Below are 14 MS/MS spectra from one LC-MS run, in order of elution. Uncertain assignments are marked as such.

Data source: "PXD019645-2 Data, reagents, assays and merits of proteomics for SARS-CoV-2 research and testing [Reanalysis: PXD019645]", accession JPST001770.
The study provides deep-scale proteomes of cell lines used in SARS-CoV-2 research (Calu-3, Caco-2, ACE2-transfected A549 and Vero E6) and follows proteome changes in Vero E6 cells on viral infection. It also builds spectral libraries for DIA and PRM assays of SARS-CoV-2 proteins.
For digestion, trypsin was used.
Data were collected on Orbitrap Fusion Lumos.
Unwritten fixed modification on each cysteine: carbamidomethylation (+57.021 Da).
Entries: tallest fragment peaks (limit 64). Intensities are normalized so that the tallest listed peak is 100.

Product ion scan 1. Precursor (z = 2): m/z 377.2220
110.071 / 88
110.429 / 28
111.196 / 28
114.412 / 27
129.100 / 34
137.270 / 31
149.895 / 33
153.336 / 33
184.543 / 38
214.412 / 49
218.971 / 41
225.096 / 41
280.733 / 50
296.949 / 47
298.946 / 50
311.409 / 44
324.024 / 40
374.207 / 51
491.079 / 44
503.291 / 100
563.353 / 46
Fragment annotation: -
Potential peptides: no reliable match

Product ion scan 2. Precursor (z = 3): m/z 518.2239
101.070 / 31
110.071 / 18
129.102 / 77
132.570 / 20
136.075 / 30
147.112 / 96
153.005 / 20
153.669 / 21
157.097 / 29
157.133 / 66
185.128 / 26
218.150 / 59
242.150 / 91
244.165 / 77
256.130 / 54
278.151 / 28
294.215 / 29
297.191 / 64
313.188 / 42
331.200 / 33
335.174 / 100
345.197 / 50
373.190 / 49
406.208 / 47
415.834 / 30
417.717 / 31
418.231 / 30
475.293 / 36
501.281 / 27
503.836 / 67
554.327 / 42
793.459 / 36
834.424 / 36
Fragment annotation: -
Potential peptides: unknown

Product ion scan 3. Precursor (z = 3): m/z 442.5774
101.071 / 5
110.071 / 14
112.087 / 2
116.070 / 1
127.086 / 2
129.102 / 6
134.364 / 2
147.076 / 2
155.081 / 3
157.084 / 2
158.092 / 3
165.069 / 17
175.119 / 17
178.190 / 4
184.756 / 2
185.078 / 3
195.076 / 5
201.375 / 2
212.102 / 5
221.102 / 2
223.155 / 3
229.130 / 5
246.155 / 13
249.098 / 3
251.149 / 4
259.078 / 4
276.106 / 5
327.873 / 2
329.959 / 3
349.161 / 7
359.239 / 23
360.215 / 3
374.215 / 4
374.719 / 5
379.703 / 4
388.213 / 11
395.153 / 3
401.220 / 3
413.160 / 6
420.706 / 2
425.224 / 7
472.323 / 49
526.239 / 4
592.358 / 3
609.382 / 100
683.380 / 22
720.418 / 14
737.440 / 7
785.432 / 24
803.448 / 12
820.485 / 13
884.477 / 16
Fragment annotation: -
Potential peptides: none found

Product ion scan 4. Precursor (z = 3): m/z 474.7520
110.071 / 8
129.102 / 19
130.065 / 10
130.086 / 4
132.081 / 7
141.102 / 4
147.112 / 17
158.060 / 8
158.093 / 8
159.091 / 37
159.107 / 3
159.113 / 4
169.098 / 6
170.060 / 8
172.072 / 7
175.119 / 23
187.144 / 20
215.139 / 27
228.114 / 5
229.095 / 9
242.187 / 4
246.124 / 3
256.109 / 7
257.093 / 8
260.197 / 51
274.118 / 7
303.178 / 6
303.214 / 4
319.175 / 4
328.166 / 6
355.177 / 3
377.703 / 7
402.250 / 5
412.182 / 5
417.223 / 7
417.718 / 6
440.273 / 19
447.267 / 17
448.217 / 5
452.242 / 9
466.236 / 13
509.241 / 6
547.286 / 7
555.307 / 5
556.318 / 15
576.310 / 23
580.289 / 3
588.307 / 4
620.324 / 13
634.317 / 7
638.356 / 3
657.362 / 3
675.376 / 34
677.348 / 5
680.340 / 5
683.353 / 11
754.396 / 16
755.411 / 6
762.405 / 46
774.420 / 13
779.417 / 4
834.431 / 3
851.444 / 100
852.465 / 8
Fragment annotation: -
Potential peptides: no confident match

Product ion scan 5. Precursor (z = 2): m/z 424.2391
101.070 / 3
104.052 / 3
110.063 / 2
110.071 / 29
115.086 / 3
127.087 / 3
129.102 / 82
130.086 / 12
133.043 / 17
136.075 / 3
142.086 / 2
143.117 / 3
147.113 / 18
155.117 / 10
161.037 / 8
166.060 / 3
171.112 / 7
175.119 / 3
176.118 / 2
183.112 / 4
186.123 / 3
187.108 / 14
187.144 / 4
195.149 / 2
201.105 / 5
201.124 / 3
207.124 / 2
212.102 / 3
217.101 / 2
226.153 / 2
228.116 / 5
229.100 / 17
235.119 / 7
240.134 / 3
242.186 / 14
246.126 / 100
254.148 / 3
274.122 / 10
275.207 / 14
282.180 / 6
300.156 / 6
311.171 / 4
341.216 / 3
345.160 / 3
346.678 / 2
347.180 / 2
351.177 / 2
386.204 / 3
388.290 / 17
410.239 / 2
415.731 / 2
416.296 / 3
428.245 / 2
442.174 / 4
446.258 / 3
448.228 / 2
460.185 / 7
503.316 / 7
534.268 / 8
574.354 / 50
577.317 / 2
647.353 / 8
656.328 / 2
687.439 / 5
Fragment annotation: -
Potential peptides: unidentified

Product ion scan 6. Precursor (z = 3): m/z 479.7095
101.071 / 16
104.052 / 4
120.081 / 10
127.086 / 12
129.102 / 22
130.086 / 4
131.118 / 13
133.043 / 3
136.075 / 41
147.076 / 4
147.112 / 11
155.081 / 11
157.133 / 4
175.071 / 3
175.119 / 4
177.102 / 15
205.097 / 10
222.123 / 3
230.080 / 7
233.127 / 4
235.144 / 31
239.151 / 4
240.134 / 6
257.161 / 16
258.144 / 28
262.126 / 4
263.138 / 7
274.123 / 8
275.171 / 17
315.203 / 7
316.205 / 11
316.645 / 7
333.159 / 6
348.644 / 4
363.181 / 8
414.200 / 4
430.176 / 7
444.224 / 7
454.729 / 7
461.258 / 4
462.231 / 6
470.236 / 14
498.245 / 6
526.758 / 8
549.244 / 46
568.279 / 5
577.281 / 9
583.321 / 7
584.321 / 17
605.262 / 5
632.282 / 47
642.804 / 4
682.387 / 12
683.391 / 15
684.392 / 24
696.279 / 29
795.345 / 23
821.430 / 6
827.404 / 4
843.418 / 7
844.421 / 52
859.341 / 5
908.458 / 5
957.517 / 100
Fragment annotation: -
Potential peptides: no confident match

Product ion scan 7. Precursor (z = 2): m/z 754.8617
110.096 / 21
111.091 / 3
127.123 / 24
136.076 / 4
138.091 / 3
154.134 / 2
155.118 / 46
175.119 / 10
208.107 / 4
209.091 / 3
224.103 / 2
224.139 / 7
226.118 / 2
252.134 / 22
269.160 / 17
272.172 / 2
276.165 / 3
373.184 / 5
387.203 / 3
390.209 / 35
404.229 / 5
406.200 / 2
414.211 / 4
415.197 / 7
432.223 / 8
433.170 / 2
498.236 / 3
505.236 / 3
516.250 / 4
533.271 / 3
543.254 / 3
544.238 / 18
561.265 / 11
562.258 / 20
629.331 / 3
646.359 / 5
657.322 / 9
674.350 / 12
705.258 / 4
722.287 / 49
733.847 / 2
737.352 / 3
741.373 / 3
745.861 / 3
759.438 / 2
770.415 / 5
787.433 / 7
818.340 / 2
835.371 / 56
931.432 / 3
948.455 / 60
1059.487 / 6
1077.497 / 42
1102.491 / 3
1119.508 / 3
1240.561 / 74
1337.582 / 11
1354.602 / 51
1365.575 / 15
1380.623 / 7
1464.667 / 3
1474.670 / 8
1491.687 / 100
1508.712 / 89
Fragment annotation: -
Potential peptides: no reliable match

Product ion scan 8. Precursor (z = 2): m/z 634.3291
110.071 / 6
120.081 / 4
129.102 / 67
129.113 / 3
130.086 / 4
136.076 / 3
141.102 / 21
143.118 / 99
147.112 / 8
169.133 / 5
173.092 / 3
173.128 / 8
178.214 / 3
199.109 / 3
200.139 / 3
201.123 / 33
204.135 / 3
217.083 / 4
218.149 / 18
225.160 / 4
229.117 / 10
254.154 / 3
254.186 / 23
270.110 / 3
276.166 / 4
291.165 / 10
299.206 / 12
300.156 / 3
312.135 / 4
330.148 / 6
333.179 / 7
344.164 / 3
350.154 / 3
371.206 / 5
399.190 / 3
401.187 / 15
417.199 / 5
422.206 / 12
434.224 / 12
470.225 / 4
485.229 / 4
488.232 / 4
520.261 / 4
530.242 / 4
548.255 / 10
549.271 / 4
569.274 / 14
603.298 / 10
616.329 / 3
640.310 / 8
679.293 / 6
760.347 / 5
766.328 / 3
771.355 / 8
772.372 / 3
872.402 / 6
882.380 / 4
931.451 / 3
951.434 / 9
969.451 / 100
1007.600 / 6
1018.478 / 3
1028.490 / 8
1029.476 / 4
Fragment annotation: -
Potential peptides: none found

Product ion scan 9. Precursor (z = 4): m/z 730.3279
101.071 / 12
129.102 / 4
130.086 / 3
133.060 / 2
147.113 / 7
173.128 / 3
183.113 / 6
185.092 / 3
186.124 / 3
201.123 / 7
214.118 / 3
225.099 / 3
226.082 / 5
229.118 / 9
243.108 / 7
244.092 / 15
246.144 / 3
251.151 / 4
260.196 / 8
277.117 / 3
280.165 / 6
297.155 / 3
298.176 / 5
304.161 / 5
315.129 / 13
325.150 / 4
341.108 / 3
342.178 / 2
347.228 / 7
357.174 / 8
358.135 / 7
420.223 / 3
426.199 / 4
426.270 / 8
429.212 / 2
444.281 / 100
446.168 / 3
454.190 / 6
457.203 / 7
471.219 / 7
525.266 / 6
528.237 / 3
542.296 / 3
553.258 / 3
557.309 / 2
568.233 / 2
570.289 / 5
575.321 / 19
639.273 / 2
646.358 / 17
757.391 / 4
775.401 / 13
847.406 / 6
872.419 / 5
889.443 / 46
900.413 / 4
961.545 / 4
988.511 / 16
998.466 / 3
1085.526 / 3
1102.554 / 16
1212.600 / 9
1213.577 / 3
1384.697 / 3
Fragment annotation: -
Potential peptides: no peptide assigned
Part of the spectrum fits: LDQNVNEAMPSLK [z=2] - y1 147.113, b2 229.118, y2 260.196, y3 347.228, b3 357.174, y4 444.281, b4 471.219, b5 570.289, y5 575.321, y6 646.358, y7 775.401, y8 889.443, y9 988.511, y10 1102.554

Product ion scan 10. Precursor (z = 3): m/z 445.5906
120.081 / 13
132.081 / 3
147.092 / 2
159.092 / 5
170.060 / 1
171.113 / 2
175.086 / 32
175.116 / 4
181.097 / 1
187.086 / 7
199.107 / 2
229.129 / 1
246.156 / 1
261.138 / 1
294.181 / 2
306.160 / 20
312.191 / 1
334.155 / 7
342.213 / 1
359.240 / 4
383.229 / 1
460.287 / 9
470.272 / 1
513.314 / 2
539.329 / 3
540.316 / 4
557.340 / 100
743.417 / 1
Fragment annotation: -
Potential peptides: none found

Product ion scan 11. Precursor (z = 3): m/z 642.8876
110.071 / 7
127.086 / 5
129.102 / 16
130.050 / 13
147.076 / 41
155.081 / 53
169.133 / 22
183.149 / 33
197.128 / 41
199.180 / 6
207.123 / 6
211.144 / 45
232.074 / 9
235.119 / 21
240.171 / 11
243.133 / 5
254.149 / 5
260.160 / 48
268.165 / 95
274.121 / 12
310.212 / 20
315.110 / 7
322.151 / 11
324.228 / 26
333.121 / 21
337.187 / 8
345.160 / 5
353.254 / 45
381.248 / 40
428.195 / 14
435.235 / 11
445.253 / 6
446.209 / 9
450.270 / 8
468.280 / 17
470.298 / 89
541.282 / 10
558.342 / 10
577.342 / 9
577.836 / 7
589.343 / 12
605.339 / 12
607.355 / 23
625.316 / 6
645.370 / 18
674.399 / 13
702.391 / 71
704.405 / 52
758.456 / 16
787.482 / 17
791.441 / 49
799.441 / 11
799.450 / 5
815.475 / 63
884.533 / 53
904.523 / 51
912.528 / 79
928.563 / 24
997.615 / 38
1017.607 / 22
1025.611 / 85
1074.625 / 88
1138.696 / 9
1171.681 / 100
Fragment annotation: -
Potential peptides: unassigned

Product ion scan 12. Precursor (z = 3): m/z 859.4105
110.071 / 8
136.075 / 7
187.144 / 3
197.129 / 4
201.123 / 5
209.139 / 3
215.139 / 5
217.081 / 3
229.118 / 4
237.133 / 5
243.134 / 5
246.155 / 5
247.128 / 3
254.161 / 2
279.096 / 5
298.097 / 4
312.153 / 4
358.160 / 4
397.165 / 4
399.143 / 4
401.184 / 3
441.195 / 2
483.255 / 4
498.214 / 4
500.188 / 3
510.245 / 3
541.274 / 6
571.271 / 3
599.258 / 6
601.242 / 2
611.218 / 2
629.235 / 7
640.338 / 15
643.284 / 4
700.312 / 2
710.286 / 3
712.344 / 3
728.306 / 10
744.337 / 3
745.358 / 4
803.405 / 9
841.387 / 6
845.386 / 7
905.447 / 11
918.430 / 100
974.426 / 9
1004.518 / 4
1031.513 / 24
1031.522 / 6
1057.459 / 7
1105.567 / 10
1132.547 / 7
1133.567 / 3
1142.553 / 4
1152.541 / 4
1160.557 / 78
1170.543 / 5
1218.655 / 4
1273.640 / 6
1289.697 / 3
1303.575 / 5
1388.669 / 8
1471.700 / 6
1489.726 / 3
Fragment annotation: -
Potential peptides: unidentified

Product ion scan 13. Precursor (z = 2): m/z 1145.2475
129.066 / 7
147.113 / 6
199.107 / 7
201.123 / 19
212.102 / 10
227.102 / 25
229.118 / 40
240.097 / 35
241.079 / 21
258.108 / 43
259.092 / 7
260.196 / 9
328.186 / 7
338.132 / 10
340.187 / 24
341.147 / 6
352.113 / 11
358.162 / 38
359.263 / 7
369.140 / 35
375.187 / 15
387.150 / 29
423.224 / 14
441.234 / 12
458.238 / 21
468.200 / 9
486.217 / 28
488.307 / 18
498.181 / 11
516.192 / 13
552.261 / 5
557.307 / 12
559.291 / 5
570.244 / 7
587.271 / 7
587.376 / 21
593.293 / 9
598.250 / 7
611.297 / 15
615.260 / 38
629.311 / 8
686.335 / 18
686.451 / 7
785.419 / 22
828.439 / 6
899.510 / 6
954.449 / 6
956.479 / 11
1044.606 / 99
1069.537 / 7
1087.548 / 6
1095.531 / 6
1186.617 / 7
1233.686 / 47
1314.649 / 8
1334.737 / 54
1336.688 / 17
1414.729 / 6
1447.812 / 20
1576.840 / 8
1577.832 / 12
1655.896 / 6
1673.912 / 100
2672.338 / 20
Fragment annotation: -
Potential peptides: no confident match

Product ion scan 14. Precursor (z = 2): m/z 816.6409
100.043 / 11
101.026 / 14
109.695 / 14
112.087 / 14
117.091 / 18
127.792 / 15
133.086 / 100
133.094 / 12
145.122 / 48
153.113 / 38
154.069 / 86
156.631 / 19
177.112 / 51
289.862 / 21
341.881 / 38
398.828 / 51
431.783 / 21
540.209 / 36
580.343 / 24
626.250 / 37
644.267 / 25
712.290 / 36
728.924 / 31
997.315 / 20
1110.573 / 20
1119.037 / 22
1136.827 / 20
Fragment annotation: -
Potential peptides: unassigned